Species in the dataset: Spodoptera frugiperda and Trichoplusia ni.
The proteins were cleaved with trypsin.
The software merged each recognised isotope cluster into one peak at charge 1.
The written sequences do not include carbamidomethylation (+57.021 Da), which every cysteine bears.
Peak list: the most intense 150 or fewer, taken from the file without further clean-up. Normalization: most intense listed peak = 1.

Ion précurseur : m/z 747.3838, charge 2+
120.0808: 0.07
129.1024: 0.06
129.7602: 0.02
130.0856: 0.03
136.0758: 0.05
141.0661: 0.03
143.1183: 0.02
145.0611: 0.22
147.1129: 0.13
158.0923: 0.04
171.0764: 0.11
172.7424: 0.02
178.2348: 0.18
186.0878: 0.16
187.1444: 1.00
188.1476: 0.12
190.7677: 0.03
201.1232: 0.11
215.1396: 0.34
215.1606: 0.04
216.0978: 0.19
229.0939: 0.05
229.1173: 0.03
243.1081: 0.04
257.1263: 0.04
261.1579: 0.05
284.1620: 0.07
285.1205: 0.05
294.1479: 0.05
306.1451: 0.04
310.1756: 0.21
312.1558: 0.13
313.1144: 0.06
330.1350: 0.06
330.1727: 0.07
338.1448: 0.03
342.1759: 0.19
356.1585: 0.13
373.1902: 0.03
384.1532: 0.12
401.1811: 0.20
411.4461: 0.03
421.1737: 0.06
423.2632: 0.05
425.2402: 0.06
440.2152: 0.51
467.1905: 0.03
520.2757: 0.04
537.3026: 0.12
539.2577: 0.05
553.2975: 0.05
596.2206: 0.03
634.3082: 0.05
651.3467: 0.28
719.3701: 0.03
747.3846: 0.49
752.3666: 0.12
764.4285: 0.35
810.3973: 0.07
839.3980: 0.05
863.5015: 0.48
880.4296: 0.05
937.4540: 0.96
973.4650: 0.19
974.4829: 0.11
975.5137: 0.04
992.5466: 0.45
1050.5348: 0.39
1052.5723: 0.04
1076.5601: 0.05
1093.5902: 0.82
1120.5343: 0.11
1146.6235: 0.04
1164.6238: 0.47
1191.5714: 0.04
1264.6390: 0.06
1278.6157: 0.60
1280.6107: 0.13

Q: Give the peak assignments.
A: 147.1129 (y1+ +K), 310.1756 (y2+ +Y), 423.2632 (y3+ +I), 537.3026 (y4+ +N), 651.3467 (y5+ +N), 764.4285 (y6+ +I), 863.5015 (y7+ +V), 992.5466 (y8+ +E), 1093.5902 (y9+ +T), 1164.6238 (y10+ +A), 145.0611 (b2+ +SG), 216.0978 (b3+ +A), 330.1350 (b4+ +N), 401.1811 (b5+ +A), 129.1024 (y1-H2O+), 130.0856 (y1-NH3+), 520.2757 (y4-NH3+), 975.5137 (y8-NH3+), 1076.5601 (y9-NH3+), 1146.6235 (y10-H2O+), 313.1144 (b4-NH3+), 384.1532 (b5-NH3+), 747.3846 (prec++), 243.1081 (internal GAN), 257.1263 (internal ANA), 342.1759 (internal INN), 136.0758 (Imm-Y)

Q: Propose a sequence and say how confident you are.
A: SGANATEVINNIYK
Certainty: 99%